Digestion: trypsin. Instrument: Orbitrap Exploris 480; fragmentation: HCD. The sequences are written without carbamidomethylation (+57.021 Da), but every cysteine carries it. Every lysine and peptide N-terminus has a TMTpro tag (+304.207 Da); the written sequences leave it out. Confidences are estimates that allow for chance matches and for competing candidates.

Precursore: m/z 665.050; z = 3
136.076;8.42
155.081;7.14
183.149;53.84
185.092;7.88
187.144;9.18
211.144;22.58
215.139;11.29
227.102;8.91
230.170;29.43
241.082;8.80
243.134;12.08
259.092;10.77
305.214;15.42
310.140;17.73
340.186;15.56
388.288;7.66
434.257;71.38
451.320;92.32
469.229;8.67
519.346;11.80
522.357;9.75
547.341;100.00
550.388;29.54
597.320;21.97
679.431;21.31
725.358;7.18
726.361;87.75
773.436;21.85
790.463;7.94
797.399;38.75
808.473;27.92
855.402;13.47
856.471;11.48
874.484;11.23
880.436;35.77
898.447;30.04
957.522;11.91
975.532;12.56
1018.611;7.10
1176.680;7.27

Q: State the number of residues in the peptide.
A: 12 residues in total.

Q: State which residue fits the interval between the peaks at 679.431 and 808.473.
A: Observed 129.042, residue mass 129.043, matched to glutamate (E).

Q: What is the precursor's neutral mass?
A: 1992.128 Da. Working: subtract the proton mass 1.00728 from the m/z, then multiply by 3.

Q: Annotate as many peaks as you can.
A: {"451.320": "y_1 +K", "550.388": "y_2 +V", "679.431": "y_3 +E", "808.473": "y_4 +E", "1018.611": "y_6 +PI", "434.257": "b_1 +E", "547.341": "b_2 +I", "773.436": "b_4 +PE", "874.484": "b_5 +T", "975.532": "b_6 +T", "790.463": "y_4-H2O", "856.471": "b_5-H2O", "957.522": "b_6-H2O", "519.346": "a_2", "183.149": "internal-IP-CO", "211.144": "internal-IP", "215.139": "internal-IE-CO", "227.102": "internal-PE", "241.082": "internal-EE-H2O", "243.134": "internal-IE", "259.092": "internal-EE", "340.186": "internal-IPE", "469.229": "internal-PIEE", "305.214": "tag ion"}

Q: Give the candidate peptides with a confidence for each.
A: EIPETTPIEEVK
How sure: secure

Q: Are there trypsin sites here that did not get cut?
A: None present.